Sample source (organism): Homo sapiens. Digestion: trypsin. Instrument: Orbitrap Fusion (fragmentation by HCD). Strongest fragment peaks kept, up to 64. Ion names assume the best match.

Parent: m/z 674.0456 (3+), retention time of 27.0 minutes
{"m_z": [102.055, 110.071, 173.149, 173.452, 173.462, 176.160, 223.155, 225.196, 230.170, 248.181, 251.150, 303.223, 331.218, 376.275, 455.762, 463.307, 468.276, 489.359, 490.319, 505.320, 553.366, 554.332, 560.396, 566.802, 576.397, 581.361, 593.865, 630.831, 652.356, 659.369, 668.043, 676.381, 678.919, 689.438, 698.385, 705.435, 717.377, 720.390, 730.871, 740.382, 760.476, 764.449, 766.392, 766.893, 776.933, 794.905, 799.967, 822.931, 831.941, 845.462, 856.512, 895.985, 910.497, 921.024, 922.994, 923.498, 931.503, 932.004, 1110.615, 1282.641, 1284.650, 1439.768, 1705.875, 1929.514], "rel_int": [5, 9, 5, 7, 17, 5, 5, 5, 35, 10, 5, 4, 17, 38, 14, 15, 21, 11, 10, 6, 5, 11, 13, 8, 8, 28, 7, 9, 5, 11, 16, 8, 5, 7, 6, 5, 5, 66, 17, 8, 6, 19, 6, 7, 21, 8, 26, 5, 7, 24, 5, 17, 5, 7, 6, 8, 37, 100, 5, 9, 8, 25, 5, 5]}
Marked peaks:
- y1 +K[+229.1629], 376.275
- y2 +L, 489.359
- y3 +A, 560.396
- y4 +E, 689.438
- y5 +A, 760.476
- y11, 1439.768
- y11^2+, 720.390
- y12^2+ +L, 776.933
- y13^2+ +H, 845.462
- b1 +[+229.1629]-T, 331.218
- b2 +H, 468.276
- b3 +L, 581.361
- b8^2+, 566.802
- b9^2+ +Q, 630.831
- b11^2+ +AE, 730.871
- b12^2+ +A, 766.392
- b13^2+ +L, 822.931
- a1, 303.223
- a3, 553.366
- prec-18^3+, 668.043
- internal HL-28, 223.155
- internal HL, 251.150
- immonium E, 102.055
- immonium H, 110.071
- whole tag, 230.170
- b12^2+ 13C, 766.893
Call: [+229.1629]-THLPGFVEQAEALK[+229.1629], carrying a sodium ion in place of a proton (+21.982 Da) at an undetermined site
Confidence: 90%
Could also be: none close
Protein: Peroxiredoxin-5, mitochondrial (PRDX5, P30044)
Location: 103-116
Observed mass: 2019.115 Da